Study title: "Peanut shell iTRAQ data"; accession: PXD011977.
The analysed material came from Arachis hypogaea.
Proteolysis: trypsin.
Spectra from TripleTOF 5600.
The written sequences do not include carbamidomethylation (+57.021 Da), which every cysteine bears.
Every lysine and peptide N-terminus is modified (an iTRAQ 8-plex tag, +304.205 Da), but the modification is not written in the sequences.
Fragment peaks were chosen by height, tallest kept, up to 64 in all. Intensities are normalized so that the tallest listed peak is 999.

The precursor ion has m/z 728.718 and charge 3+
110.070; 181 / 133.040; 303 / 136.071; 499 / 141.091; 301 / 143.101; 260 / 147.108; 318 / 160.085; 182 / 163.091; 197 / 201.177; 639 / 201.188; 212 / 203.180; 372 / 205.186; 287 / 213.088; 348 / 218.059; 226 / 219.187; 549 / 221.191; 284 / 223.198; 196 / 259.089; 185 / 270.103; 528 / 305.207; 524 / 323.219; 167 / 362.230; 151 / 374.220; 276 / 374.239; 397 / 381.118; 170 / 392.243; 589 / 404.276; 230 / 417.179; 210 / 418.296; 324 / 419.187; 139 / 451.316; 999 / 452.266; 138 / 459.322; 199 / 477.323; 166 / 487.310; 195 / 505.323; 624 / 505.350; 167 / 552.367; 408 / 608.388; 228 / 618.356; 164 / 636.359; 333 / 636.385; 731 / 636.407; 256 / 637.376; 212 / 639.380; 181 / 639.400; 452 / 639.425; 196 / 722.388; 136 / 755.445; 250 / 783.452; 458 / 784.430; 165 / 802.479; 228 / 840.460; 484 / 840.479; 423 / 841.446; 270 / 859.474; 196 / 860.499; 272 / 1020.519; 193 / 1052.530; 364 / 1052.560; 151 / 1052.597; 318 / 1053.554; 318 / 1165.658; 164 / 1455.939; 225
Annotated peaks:
451.32 y1 +K
552.37 y2 +T
639.40 y3 +S
859.47 y5 +GY
392.24 b1 +S
505.32 b2 +I
636.36 b3 +M
783.45 b4 +F
840.46 b5 +G
1052.53 b7 +PD
487.31 b2-H2O
618.36 b3-H2O
477.32 a2
381.12 internal-CGY
Best match: SIMFGPDICGYSTK
Chance of being right: 0.99
Other possibilities: none found
Calculated monoisotopic mass: 2183.1216 Da; Explained intensity: 29%; Cleavages seen: 10 of 13; Observed mass: 2183.132 Da; Peptide ends: one end was not made by the enzyme; Order taken from the database: P6-D7, I8-C9, G10-Y11